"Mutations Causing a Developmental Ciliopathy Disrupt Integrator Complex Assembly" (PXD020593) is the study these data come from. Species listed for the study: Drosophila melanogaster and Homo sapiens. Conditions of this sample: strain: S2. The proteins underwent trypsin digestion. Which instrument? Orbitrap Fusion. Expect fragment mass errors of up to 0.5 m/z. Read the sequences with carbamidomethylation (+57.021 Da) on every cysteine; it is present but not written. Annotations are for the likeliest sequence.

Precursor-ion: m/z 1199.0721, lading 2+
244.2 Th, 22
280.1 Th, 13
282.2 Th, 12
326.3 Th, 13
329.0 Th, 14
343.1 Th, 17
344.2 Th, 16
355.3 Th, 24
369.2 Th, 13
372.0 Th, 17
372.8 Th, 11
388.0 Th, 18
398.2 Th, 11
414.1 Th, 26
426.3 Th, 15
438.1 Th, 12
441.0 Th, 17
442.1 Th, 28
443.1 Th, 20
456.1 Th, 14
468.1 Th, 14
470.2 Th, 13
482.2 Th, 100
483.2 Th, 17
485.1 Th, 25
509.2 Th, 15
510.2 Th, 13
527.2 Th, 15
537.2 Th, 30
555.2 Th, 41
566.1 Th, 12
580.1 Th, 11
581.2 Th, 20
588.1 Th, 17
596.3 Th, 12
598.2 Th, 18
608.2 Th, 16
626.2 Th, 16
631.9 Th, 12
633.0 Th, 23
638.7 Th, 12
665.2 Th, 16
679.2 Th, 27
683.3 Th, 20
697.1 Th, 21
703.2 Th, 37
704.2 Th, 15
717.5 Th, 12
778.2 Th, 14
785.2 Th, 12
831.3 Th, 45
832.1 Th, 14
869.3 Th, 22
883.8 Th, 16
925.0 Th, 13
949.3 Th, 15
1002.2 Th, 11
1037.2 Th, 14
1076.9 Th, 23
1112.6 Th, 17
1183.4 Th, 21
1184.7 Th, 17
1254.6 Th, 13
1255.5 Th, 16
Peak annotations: 665.2 = y5, 778.2 = y6 +L, 949.3 = y8 +GN, 1183.4 = y10 +FS, 1254.6 = y11 +A, 388.0 = b3 +(pyro)-QFE, 588.1 = b5 +LS, 831.3 = b7 +NE, 832.1 = b7 13C
Peptide matches:
1. (pyro)-QFELSNEAVAAAFSGNLEDFVR [high]
Mods: cyclisation to pyroglutamate on the N-terminus; Chemical formula: C107H157N27O36; Monoisotopic mass: 2396.1285 Da; Precursor mass error: +0.5 ppm; Explained intensity: 14%; Bonds covered: 8 of 21; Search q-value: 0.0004; Measured neutral mass: 2396.130 Da; Order taken from the database: Q1-E3, L4-S5, N6-E7, A8-A11, F13-S14, G15-N16, E18-R22